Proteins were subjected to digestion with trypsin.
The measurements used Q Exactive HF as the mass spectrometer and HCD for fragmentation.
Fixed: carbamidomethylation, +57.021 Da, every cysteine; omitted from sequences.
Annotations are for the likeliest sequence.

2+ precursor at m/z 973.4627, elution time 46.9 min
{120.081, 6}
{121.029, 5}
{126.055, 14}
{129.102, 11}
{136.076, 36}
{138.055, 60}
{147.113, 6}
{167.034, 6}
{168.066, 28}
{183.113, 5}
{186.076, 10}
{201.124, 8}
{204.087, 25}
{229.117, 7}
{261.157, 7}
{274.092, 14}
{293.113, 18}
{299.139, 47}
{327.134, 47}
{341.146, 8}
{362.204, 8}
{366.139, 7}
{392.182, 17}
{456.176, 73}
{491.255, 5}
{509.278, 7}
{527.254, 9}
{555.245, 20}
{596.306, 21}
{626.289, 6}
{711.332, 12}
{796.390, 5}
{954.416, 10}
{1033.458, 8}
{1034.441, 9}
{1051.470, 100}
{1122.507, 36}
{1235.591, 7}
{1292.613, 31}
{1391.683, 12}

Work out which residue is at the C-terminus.
K, lysine.

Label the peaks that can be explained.
y1 = 147.113, y2 = 261.157, y3 = 362.204, y4 = 509.278, y5 = 596.306, y9 = 954.416, y10 = 1051.470, y11 = 1122.507, y13 = 1292.613, y14 = 1391.683, b2 = 327.134, b3 = 456.176, b4 = 555.245, b6 = 711.332, b12 = 1235.591, y1-H2O = 129.102, y4-H2O = 491.255, y10-H2O = 1033.458, y10-NH3 = 1034.441, a2 = 299.139, a4 = 527.254, internal EV-CO = 201.124, internal EV = 229.117, internal YE = 293.113, internal PGGE = 341.146, internal YEV = 392.182, imm(F) = 120.081, imm(Y) = 136.076

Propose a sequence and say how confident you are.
{"YYEVVGLAPGGEDSFTNK": 0.99}

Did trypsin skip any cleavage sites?
No missed cleavages.

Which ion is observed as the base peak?
m/z 1051.470 = y10; the last 10 residues (PGGEDSFTNK), charge 1+.

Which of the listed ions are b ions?
b2, b3, b4, b6 and b12.